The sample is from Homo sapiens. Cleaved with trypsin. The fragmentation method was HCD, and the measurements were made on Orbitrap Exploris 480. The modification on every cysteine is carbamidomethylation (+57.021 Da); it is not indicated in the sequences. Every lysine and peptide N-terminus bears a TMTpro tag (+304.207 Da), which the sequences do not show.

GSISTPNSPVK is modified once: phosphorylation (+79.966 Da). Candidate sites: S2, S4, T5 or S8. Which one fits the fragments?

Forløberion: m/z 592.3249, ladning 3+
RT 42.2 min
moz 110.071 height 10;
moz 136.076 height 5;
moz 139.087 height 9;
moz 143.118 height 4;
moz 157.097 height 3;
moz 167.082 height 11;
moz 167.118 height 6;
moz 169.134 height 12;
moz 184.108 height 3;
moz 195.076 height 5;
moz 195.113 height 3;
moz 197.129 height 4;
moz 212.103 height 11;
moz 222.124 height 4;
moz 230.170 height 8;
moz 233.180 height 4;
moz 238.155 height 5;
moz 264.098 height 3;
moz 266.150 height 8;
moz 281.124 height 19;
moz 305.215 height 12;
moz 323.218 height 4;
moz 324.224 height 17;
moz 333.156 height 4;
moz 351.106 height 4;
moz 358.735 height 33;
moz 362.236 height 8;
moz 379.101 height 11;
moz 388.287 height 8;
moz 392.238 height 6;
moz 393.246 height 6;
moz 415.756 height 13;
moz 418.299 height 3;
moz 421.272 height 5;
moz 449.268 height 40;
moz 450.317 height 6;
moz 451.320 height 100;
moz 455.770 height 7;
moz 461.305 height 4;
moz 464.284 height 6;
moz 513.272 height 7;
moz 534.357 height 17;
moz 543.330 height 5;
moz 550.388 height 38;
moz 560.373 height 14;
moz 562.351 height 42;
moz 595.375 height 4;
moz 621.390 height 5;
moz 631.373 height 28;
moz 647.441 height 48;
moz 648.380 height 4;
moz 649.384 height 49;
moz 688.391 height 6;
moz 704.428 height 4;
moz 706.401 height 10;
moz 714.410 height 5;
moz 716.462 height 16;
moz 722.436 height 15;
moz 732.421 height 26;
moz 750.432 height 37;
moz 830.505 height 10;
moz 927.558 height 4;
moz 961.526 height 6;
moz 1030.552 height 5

The residue carrying it is S8: GSISTPNS[+79.9663]PVK. S8 fits y(6)²⁺ at 513.272, b(5) at 750.432 and b(7) at 961.526; the alternative, T5, fails to. Looking at y(6)²⁺ at 513.272, b(4) at 649.384 and b(5) at 750.432, the match is with S8, not with S4. With the modification on S8 there is a fit to b(2) at 449.268, b(3) at 562.351 and b(4) at 649.384; with it on S2 there is not.

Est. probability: 0.99
Peaks accounted for:
* 169.134 = int. PV-CO
* 184.108 = int. PN-CO
* 197.129 = int. PV
* 212.103 = int. PN
* 305.215 = tag ion
* 324.224 = y(3)²⁺
* 358.735 = y(4)-H3PO4²⁺
* 362.236 = b(1)
* 379.101 = int. PNS[+79.9663]
* 415.756 = y(5)-H3PO4²⁺
* 421.272 = a(2)
* 449.268 = b(2)
* 451.320 = y(1)
* 464.284 = y(6)-H3PO4²⁺
* 513.272 = y(6)²⁺
* 534.357 = a(3)
* 550.388 = y(2)
* 562.351 = b(3)
* 621.390 = a(4)
* 631.373 = b(4)-H2O
* 647.441 = y(3)
* 649.384 = b(4)
* 716.462 = y(4)-H3PO4
* 722.436 = a(5)
* 732.421 = b(5)-H2O
* 750.432 = b(5)
* 830.505 = y(5)-H3PO4
* 927.558 = y(6)-H3PO4
* 961.526 = b(7)
* 1030.552 = b(8)-H3PO4